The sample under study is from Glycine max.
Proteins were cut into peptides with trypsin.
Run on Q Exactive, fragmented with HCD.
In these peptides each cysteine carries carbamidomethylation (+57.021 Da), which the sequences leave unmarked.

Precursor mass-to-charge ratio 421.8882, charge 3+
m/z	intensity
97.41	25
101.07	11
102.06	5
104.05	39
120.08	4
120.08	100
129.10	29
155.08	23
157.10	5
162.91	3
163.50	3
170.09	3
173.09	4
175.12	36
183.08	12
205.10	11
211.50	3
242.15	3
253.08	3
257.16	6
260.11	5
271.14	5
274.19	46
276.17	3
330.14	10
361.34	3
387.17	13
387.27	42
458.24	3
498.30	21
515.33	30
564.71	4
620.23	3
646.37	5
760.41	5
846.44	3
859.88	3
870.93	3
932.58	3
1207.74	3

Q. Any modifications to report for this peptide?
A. No, none to report.

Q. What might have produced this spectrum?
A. EAFGVNMQIVR (99%)

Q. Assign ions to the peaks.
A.
m/z 175.12: y1
m/z 274.19: y2
m/z 387.27: y3
m/z 515.33: y4
m/z 646.37: y5
m/z 760.41: y6
m/z 257.16: y2-NH3
m/z 498.30: y4-NH3
m/z 183.08: b2-H2O
m/z 330.14: b3-H2O
m/z 387.17: b4-H2O
m/z 102.06: a1
m/z 173.09: a2
m/z 129.10: int(GV-CO)
m/z 157.10: int(GV)
m/z 205.10: int(FG)
m/z 242.15: int(QI)
m/z 260.11: int(MQ)
m/z 271.14: int(GVN)
m/z 101.07: Q immonium
m/z 104.05: M immonium
m/z 120.08: F immonium

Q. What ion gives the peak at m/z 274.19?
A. The m/z 274.19 peak is y2, meaning the last 2 residues (VR), charge 1+.

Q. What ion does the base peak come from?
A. The peak at m/z 120.08 belongs to F immonium, i.e. the immonium ion of phenylalanine.

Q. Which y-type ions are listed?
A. y1, y2, y3, y4, y5 and y6.